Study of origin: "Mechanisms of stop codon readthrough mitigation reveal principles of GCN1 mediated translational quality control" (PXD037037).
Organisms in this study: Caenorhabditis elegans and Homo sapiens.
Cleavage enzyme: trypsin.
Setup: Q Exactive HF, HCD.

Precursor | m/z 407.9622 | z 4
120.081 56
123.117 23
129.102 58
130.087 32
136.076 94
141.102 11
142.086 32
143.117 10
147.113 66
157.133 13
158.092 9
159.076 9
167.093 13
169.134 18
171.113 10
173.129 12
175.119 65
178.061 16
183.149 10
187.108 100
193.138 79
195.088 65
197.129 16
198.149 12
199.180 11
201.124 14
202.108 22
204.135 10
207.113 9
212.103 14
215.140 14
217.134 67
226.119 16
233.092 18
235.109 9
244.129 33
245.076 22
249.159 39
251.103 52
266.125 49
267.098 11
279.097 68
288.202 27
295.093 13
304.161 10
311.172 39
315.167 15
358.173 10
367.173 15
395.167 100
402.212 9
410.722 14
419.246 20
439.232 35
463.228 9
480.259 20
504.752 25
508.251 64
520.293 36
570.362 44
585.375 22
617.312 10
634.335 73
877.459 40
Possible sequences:
- GHAEILMGK[Carboxymethyl]NTMIR - 0.75
Precursor neutral mass: 1627.820 Da
Peak assignments:
- 158.092: y1-NH3+
- 167.093: a2+
- 175.119: y1+
- 195.088: b2+
- 266.125: b3+
- 288.202: y2+
- 311.172: b6++
- 358.173: internal GK[Carboxymethyl]N
- 367.173: a4+
- 395.167: b4+
- 410.722: y6++
- 419.246: y3+
- 439.232: y7++
- 480.259: a5+
- 504.752: y8++
- 508.251: b5+
- 520.293: y4+
- 617.312: y5-NH3+
- 634.335: y5+
- 877.459: y7+